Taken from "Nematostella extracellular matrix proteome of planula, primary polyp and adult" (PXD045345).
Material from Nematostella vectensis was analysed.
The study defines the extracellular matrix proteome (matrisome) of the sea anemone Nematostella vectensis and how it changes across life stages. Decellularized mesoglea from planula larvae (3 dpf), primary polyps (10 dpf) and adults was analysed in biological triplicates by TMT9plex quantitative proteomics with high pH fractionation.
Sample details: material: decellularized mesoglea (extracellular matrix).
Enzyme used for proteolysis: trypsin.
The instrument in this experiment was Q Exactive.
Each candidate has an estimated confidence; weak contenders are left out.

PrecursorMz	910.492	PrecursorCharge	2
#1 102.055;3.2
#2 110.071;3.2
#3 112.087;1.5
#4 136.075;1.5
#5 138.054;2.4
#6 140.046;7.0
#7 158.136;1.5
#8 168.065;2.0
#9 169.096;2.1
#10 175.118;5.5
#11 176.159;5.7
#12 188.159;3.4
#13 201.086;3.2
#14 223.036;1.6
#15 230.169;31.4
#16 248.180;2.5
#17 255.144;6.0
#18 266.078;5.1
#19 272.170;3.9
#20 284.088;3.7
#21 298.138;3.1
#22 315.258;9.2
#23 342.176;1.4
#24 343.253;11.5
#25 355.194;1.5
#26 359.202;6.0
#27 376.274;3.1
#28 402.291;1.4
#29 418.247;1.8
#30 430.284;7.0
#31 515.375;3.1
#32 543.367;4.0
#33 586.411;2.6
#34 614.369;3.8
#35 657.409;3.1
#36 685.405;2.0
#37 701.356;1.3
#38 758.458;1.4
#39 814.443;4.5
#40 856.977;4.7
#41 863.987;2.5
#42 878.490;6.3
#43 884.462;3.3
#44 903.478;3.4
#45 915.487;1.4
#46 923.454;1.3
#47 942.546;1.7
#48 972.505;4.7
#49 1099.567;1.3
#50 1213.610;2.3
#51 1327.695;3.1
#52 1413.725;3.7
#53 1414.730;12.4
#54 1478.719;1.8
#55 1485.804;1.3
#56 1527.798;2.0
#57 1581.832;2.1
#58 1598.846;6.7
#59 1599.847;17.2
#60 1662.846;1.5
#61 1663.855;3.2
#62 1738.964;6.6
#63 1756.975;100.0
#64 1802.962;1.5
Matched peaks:
175.118	y1+ +R
272.170	y2+ +P
359.202	y3+ +S
701.356	y6+ +NVE
814.443	y7+ +L
915.487	y8+ +T
343.253	b1+ +[+229.1629]-I
430.284	b2+ +S
543.367	b3+ +L
657.409	b4+ +N
758.458	b5+ +T
255.144	y2-NH3+
342.176	y3-NH3+
1099.567	y10-CH4SO+
1213.610	y11-CH4SO+
1413.725	y13-CH4SO+
942.546	b7-CH4SO+
315.258	a1+
402.291	a2+
515.375	a3+
878.490	prec-CH4SO++
102.055	imm E
112.087	imm R-NH3
230.169	whole tag
Shortlist:
  [+229.1629]-ISLNTM[+15.9949]TLNVESPR [0.99]
Modifications: a TMT 6/10/11-plex tag on the N-terminus and oxidation on M6 | Chemical formula: C74[13C]4H135N20[15N]O26S | Monoisotopic mass: 1818.9712 Da | Cleavages seen: 11 of 13 | Protein: Band 7 domain-containing protein (NEMVEDRAFT_v1g160746, A7RMZ4) | Residues: 43-56 | Organism: Nematostella vectensis | Neutral mass: 1818.969 Da | Order taken from the database: N9-E11